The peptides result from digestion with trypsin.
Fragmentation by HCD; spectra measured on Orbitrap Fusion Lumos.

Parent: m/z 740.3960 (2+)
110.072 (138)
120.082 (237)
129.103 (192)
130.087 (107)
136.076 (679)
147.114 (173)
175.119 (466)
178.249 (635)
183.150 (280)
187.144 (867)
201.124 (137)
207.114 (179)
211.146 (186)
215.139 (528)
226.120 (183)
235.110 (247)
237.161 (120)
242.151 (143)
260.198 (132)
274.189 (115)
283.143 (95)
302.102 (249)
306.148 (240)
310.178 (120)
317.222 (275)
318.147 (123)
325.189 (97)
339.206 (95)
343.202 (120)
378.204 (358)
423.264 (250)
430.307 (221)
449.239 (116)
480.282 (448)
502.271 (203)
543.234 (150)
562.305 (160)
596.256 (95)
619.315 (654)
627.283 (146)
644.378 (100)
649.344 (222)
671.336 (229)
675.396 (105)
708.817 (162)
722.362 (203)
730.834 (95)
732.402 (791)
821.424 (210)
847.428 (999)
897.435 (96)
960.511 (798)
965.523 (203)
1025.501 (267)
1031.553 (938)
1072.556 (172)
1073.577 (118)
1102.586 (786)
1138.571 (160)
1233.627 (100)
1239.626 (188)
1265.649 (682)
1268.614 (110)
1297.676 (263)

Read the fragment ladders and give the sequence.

The neutral mass of the precursor (m/z 740.3960, 2+) is 1478.777 Da.

Start at 19.018 (water plus a proton) and follow the y series from the C-terminus:
y1 175.119: +156.101 = R
y2 274.189: +99.070 = V
y? 562.305: +288.116 = a gap consistent with C(+57.02) + K
y? 619.315: +57.010 = G
y? 732.402: +113.087 = L/I
y? 847.428: +115.026 = D
y? 960.511: +113.083 = L/I
y? 1031.553: +71.042 = A
y? 1102.586: +71.033 = A
y? 1265.649: +163.063 = Y
The last y ion falls 214.14 short of MH+, which corresponds to a gap consistent with L/I + T

The b series is read from the N-terminus and starts from a proton (1.007):
b2 215.139: +214.132 = a gap consistent with L/I + T
b3 378.204: +163.065 = Y
b4 449.239: +71.035 = A

The steps fix [gap 214.132]YAALDLG[gap 288.116]VR, where a mass stands for residues that they leave open. L is written for L/I.

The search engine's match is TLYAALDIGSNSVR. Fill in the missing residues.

- TL: calculated 214.132, observed 214.132
- SNS: calculated 288.107, observed 288.116
The peptide's calculated mass is 1478.773 Da.

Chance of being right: 99%
Peaks accounted for:
ion	m/z
y1	175.119
y2	274.189
y5	562.305
y6	619.315
y7	732.402
y8	847.428
y9	960.511
y10	1031.553
y11	1102.586
y12	1265.649
b2	215.139
b3	378.204
b4	449.239
b5-H2O	502.271
a2	187.144
YA-CO internal	207.114
YA internal	235.110
YAA internal	306.148
Imm-Y	136.076